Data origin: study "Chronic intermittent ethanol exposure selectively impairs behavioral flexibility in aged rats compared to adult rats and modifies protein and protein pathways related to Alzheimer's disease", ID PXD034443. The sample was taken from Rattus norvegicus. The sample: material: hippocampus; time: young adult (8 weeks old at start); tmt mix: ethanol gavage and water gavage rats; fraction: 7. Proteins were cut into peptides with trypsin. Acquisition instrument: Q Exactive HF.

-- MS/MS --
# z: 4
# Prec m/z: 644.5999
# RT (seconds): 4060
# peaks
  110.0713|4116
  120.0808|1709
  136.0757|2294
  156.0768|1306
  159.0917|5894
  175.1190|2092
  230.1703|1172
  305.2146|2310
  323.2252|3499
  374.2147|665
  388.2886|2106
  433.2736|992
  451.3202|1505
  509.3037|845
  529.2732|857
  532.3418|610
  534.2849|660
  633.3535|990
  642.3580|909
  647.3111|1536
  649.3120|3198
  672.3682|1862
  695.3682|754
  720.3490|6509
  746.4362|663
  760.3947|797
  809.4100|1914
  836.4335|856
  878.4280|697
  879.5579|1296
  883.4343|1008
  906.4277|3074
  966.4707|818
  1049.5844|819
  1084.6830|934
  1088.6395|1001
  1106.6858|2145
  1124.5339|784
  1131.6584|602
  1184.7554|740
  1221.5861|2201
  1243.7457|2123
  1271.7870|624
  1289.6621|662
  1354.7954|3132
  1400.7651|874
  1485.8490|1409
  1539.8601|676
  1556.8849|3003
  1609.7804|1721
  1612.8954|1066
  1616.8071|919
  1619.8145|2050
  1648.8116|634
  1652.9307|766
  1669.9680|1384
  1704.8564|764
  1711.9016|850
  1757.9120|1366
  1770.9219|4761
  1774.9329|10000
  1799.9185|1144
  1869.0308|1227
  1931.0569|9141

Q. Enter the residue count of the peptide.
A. Peptide length = 18 residues.

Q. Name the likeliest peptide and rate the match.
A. [+304.2071]-QFDNLK[+304.2071]PSGGYITGDQAR
Conf.: 0.99
Competing matches: none close

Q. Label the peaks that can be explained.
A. 175.1190 y1+ | 374.2147 y3+ | 647.3111 y6+ | 760.3947 y7+ | 1124.5339 y11+ | 1221.5861 y12+ | 433.2736 b1+ | 695.3682 b3+ | 809.4100 b4+ | 1354.7954 b6+ | 1652.9307 b10+ | 906.4277 y8-NH3+ | 120.0808 imm(F) | 136.0757 imm(Y) | 305.2146 tag ion

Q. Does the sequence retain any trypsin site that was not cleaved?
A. No.